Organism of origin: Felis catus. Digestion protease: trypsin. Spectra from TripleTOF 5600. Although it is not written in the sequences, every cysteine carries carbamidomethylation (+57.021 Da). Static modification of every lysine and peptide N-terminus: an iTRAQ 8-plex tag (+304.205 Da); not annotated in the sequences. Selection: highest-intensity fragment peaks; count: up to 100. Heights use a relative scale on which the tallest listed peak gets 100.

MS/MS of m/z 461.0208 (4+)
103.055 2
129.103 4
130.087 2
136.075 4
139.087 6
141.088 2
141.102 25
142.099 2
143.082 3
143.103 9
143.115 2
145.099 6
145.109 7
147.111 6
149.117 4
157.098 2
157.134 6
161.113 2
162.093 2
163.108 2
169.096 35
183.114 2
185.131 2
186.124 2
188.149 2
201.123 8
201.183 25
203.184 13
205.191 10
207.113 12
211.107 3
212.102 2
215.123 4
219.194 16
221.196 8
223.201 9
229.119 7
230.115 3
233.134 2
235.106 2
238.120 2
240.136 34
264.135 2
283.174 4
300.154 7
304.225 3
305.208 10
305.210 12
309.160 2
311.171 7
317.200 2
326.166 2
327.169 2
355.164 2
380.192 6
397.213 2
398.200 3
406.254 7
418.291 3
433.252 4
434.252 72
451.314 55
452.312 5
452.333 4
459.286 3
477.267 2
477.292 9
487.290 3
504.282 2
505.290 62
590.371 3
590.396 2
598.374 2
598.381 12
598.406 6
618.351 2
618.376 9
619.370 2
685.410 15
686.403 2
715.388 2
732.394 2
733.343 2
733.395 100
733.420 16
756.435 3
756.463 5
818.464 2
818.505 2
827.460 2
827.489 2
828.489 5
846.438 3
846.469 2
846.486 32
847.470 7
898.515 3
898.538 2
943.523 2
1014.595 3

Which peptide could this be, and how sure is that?
EALDLPAAASFK, confident, 99%

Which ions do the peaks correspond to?
b4 (733.395), b1 (434.252), b2 (505.290), y1 (451.314), internal PA (169.096), b5 (846.486), internal PA-CO (141.102), y3 (685.410), whole tag (305.210), y2 (598.381), internal SF-CO (207.113), b3 (618.376), a2 (477.292), internal LD-CO (201.123), internal PAAA (311.171), internal LD (229.119), internal ALD (300.154), a1 (406.254), y4 (756.463), b5-H2O (828.489), internal PAAAS (398.200), internal AA (143.082), a3 (590.371), b7 (1014.595), b2-H2O (487.290), y5 (827.489), y6 (898.538), b4-H2O (715.388), b6 (943.523), internal SF (235.106)

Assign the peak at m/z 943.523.
For m/z 943.523, the assignment is b6: the first 6 residues (EALDLP), charge 1+.

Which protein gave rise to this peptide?
Bifunctional purine biosynthesis protein ATIC (ATIC, A0ABI7ZRX7), residues 255 to 266.

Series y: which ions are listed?
y1, y2, y3, y4, y5 and y6.

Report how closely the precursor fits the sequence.
The expected m/z is 461.0212, making the error -0.8 ppm.